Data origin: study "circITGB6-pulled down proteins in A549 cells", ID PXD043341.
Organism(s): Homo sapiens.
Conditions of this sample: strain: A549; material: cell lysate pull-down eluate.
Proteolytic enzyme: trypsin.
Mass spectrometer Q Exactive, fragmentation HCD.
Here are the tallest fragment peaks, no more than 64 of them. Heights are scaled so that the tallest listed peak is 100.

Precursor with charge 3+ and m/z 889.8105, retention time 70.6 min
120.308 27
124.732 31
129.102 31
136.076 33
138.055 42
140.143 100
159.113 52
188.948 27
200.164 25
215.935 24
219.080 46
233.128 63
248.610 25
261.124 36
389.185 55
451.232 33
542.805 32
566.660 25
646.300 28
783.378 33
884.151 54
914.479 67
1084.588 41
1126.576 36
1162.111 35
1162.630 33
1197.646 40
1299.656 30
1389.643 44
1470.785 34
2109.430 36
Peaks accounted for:
1126.576: y10
1197.646: y11 +A
914.479: b8
1084.588: b10 +IG
542.805: b10^2+
1470.785: b14
129.102: y1-H2O
783.378: b7-H2O
884.151: precursor-NH3^3+
Possible sequences: {"RQFPNASLIGLTATATNHVLTDAQK": "60%"}